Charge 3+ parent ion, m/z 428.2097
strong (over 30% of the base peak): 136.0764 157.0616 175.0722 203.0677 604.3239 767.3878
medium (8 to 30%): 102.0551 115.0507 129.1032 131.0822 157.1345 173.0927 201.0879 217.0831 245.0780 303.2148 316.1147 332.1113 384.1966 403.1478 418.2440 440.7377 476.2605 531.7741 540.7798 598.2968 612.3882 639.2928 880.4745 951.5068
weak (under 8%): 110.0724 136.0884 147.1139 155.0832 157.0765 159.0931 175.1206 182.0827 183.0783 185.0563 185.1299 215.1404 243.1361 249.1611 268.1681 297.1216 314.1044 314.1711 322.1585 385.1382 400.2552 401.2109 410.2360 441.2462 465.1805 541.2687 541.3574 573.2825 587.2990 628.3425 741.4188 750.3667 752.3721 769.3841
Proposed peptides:
1) SDEAIYWDRK | secure
Mods: none
Chemical formula: C57H83N15O19
Calculated monoisotopic mass: 1281.5990 Da
Precursor mass error: +6.5 ppm
From protein: Thiosulfate reductase / polysulfide reductase chain A (SAMN02745219_00144, A0A1M6AHT1)
Residues: 521-530
Peptide ends: one end was not made by the enzyme
Ion assignments: y(1) at 147.1139, y(2) at 303.2148, y(3) at 418.2440, y(4) at 604.3239, y(5) at 767.3878, y(5)^2 at 384.1966, y(6) at 880.4745, y(6)^2 at 440.7377, y(7) at 951.5068, y(7)^2 at 476.2605, y(8)^2 at 540.7798, y(9)^2 at 598.2968, b(2) at 203.0677, b(3) at 332.1113, b(4) at 403.1478, y(1)-18 at 129.1032, y(4)-17 at 587.2990, y(5)-17 at 750.3667, y(8)-18^2 at 531.7741, b(2)-18 at 185.0563, b(3)-18 at 314.1044, b(4)-18 at 385.1382, a(2) at 175.0722, internal-AI-28 at 157.1345, internal-EA-28 at 173.0927, internal-EA-18 at 183.0783, internal-AI at 185.1299, internal-EA at 201.0879, internal-DE-28 at 217.0831, internal-DE at 245.0780, internal-EAI at 314.1711, internal-DEA at 316.1147, internal-YWD at 465.1805, E immonium at 102.0551, Y immonium at 136.0764, W immonium at 159.0931

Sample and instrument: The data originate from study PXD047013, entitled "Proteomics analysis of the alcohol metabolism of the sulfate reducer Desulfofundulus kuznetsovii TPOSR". Species: Desulfofundulus sp. TPOSR. Recorded for this sample: strain: TPOSR (DSM 110707); genome: GCF_011393055.1; material: cells; treatment: methanol (20 mM) as electron donor; time: mid-exponential phase. For digestion, trypsin was used. The mass spectrometer used was Orbitrap Exploris 480, with HCD as the fragmentation method.